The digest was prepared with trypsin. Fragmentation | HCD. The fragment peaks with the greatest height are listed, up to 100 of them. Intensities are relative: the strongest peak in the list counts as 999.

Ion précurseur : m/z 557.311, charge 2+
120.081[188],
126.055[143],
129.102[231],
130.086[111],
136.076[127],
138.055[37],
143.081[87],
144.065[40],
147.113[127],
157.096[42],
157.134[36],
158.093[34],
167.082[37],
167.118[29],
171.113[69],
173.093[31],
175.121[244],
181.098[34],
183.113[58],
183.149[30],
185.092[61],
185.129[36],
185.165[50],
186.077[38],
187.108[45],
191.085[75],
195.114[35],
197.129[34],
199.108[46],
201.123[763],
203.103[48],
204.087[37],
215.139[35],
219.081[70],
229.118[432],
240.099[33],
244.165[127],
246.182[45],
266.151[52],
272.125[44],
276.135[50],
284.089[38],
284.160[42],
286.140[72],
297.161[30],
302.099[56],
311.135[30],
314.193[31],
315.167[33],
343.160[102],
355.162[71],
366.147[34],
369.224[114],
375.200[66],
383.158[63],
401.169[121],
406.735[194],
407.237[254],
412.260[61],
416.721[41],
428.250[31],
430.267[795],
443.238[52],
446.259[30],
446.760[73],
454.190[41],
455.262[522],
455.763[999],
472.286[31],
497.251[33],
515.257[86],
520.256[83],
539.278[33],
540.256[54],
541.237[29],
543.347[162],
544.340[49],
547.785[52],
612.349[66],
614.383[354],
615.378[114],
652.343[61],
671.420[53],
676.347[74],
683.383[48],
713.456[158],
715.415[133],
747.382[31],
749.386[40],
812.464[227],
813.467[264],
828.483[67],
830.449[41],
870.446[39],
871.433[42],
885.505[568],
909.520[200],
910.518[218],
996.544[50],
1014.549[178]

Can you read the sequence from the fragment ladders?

Charge 2+ and m/z 557.311 put the neutral mass of the precursor at 1112.607 Da.

For the y series, read from the C-terminus and start from water plus a proton (19.018):
y1 147.113: +128.095 = K
y2 246.182: +99.069 = V
y4 430.267: +184.085 = perhaps P + S (order unknown)
y5 543.347: +113.080 = L/I
y6 614.383: +71.036 = A
y7 713.456: +99.073 = V
y8 828.483: +115.027 = D
y9 885.505: +57.022 = G
y10 1014.549: +129.044 = E
Subtract the last y ion from the whole peptide (MH+): 99.07 = V

The b-ion series, read from the N-terminus, with a start of 1.007 (one proton):
b2 229.118: +228.111 = perhaps D + L/I, or E + V, or M + P (order unknown)
b3 286.140: +57.022 = G
b4 401.169: +115.029 = D

Reading, N- to C-terminus: VEGDVAL(184.085 Da)VK (unresolved stretches are given as masses). Any L could be I.

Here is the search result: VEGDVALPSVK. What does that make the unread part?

184.085 Da is PS, whose residues add up to 184.085.
The peptide's calculated mass is 1112.608 Da.

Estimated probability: 0.99
Fragment matches: {"129.102": "y1-H2O", "130.086": "y1-NH3", "147.113": "y1", "201.123": "a2", "229.118": "b2", "246.182": "y2", "266.151": "internal-PSV-H2O", "272.125": "internal-GDV", "284.089": "internal-EGD-H2O", "284.160": "internal-PSV", "286.140": "b3", "302.099": "internal-EGD", "343.160": "internal-GDVA", "383.158": "b4-H2O", "401.169": "b4", "412.260": "y4-H2O", "430.267": "y4", "543.347": "y5", "614.383": "y6", "713.456": "y7", "828.483": "y8", "885.505": "y9", "996.544": "y10-H2O", "1014.549": "y10"}